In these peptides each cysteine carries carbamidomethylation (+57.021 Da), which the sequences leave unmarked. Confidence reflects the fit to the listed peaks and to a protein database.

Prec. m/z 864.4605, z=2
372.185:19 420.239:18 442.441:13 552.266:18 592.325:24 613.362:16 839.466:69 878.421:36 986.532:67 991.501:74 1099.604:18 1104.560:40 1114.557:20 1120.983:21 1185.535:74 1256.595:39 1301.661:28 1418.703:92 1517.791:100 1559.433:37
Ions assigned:
592.325	y6+
878.421	y9+ +NGD
991.501	y10+ +L
1104.560	y11+ +I
1418.703	y14+ +GQE
1517.791	y15+ +V
Proposed peptides:
1) PIVGQEILNGDVGGGFR [probable, 90%]
Modifications: none; Chemical formula: C76H122N22O24; Precursor mass error: +3.6 ppm; Intensity explained: 44%; Precursor neutral mass: 1726.906 Da; Specificity: one end was not made by the enzyme; Order taken from the database: P1-I2, G4-E6, N9-D11, V12-R17

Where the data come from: Species sampled: Arabidopsis thaliana. Sample conditions: strain: Col-0; time: 2.5 weeks growth; medium: soil, 16 hour photoperiod. Digest: trypsin. Instrument used: Q Exactive.